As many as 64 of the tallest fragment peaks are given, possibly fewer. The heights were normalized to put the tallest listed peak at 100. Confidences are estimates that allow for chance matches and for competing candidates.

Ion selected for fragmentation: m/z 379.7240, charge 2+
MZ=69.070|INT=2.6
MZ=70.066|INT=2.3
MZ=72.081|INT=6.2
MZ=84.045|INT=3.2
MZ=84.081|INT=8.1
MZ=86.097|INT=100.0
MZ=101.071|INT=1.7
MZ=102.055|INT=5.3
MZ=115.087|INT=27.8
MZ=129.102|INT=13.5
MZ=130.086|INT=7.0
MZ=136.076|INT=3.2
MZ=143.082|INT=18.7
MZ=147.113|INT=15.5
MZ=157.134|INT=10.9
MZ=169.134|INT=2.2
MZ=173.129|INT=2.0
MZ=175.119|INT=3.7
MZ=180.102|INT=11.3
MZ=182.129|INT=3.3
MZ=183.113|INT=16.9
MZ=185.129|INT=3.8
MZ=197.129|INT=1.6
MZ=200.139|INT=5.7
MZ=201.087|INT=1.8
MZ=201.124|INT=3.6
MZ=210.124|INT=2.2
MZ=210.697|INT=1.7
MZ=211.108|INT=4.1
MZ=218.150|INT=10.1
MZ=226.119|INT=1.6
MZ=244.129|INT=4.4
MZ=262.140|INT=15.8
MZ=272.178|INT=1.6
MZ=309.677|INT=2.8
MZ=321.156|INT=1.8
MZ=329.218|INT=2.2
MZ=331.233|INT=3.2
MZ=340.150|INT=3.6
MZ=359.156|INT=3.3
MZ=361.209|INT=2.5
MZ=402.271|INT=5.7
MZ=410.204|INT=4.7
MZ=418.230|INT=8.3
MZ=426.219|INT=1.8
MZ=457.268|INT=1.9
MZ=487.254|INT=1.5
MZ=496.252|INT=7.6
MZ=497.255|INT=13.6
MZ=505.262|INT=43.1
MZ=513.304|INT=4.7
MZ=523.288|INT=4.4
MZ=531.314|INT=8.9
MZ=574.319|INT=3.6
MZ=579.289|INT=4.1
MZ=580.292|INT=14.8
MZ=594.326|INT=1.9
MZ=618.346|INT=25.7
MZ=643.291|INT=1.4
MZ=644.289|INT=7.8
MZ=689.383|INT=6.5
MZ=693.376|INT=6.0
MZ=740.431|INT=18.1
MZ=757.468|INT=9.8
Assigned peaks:
86.097	L/I immonium
147.113	y1
129.102	y1-H2O
218.150	y2
531.314	y5
84.081	K-NH3 immonium
130.086	y1-NH3
72.081	V immonium
402.271	y4
200.139	a2
102.055	E immonium
410.204	b4-H2O
513.304	y5-H2O
523.288	b5-H2O
211.108	b2-NH3
340.150	b3-NH3
201.124	y2-NH3
331.233	y3
84.045	E-H2O immonium
210.124	b2-H2O
594.326	b6-H2O
101.071	a1
Candidate: QVEALAK [0.99]
Formula: C33H59N9O11
Monoisotopic mass: 757.4334 Da
Error: +0.1 ppm
Bond coverage: 5 of 6
Protein: Proteasome subunit beta (psmB1, A0A060HGL0)
Observed mass: 757.433 Da
Residues the ladder does not order: Q1-V2

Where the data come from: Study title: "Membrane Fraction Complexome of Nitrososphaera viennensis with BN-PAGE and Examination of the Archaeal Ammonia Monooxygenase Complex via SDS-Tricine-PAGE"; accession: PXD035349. The sample is from Nitrososphaera viennensis EN76. Sample details: strain: EN76; material: membrane fraction; medium: freshwater medium with ammonium chloride and pyruvate; setting: continuous bioreactor culture; extract: n-dodecyl-beta-D-maltoside solubilised membrane proteins, gel bands. The protease here was trypsin. What were the spectra measured on? Q Exactive HF. Charge deconvolution was applied to those fragments whose charge was readable.